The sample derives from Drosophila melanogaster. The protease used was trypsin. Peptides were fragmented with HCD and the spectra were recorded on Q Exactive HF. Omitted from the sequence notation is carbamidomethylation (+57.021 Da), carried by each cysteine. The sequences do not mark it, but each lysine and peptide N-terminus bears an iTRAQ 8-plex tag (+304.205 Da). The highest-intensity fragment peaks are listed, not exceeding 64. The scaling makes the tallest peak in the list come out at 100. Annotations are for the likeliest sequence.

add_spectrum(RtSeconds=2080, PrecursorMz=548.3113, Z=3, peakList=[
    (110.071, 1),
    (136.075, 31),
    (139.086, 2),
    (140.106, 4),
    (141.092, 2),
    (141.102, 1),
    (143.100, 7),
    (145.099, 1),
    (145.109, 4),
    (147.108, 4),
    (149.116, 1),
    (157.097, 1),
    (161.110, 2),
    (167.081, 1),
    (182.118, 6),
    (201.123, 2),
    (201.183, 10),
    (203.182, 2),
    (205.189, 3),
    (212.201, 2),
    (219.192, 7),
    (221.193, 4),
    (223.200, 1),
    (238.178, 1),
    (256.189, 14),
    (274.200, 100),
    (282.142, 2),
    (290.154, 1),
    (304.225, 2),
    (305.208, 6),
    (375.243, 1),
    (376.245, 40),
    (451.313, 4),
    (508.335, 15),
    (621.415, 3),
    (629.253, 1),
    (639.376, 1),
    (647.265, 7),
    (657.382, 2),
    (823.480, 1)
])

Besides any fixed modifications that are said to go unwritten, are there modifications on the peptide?
None to report.

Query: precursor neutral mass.
1641.912 Da, the result of (m/z minus 1.00728) times 3.

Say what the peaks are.
mz,ion
376.245,b1
136.075,imm(Y)
508.335,y2
647.265,internal PPSYSD
305.208,whole tag
451.313,y1
621.415,y3
657.382,b4
282.142,internal PPS
823.480,y5
639.376,b4-H2O

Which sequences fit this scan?
APPSYSDLGK, probability 99%

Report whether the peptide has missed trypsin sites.
Zero missed sites.